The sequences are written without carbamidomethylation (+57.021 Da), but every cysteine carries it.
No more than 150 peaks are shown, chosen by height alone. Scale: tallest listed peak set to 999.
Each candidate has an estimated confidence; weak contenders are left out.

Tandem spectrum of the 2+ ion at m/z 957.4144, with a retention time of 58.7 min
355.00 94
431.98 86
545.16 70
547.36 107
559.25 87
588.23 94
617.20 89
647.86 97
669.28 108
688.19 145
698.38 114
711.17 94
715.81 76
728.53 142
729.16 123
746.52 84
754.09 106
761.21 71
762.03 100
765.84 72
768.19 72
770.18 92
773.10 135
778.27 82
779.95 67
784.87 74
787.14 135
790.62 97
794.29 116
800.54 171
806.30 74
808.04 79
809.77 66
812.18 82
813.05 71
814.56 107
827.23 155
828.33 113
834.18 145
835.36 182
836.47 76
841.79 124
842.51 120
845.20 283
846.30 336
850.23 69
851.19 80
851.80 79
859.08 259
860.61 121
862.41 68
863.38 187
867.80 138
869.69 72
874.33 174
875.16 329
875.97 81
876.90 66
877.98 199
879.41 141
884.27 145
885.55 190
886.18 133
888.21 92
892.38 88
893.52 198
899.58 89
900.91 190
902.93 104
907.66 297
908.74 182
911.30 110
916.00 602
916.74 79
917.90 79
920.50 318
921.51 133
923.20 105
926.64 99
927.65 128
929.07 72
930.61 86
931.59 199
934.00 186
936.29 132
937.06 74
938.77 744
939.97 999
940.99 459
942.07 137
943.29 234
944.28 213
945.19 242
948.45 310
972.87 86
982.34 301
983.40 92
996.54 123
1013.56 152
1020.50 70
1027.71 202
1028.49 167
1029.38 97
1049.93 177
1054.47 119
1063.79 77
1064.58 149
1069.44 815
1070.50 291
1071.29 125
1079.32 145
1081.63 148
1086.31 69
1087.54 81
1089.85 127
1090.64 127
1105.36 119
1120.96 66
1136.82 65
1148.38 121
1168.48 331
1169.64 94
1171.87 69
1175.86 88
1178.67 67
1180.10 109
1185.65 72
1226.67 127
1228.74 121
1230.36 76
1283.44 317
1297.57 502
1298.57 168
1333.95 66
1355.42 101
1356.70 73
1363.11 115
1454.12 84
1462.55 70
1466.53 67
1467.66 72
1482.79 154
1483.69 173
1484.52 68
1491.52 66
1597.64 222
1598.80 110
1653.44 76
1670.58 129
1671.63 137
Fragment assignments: 559.25 y(5)+; 688.19 y(6)+; 835.36 y(7)+; 982.34 y(8)+; 1069.44 y(9)+; 1168.48 y(10)+; 1297.57 y(11)+; 1597.64 y(14)+; 863.38 y(15)++; 929.07 y(16)++; 431.98 b(4)+; 617.20 b(6)+; 845.20 b(8)+; 1079.32 b(10)+; 1355.42 b(12)+; 1484.52 b(13)+; 1670.58 b(15)+; 729.16 b(7)-NH3+; 827.23 b(8)-H2O+; 1466.53 b(13)-H2O+; 1467.66 b(13)-NH3+; 948.45 p-H2O++; 836.47 y(7)+ M+1; 983.40 y(8)+ M+1; 1070.50 y(9)+ M+1; 1169.64 y(10)+ M+1; 1298.57 y(11)+ M+1; 1598.80 y(14)+ M+1; 1671.63 b(15)+ M+1
Shortlist:
1. GMQDGQEVSFFEEGEPK (prob. 99%)
Modified residues: none
Chemical formula: C82H120N20O31S
Share of listed intensity explained: 24%
Stretches of unproven order: G5-Q6, G14-E15, P16-K17

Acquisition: Digestion was done with trypsin. Precursor fragmentation: CID. MS2 resolution: low (0.5 m/z tolerance).